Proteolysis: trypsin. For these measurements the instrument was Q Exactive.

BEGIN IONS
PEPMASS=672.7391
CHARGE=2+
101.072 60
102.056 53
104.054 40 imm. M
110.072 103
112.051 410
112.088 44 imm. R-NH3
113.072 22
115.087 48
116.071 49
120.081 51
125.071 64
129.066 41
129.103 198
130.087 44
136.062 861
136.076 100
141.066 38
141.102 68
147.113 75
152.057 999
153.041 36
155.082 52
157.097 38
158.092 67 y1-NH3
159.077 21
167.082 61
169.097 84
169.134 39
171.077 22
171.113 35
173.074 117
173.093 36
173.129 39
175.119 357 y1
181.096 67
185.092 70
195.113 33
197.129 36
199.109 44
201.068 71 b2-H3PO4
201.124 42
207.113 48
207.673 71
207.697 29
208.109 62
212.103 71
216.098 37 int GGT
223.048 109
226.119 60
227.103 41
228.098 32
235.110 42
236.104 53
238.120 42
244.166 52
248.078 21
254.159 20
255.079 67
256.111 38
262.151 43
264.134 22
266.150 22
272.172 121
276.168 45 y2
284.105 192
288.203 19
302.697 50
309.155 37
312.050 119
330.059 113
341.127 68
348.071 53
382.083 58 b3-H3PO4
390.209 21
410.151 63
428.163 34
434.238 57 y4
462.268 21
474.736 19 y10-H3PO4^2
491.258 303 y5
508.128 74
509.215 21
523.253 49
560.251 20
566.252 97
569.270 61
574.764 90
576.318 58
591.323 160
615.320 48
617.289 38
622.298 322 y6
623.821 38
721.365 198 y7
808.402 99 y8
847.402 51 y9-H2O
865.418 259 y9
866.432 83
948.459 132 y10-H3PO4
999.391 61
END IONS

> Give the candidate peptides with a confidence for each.
S[+79.9663]MT[+79.9663]GSVMGGTTR (firm, 99%)

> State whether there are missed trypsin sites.
No, none.

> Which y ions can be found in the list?
y1, y2, y4, y5, y6, y7, y8 and y9.

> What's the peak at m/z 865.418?
At m/z 865.418 the ion is y9, which denotes the last 9 residues (GSVMGGTTR), charge 1+.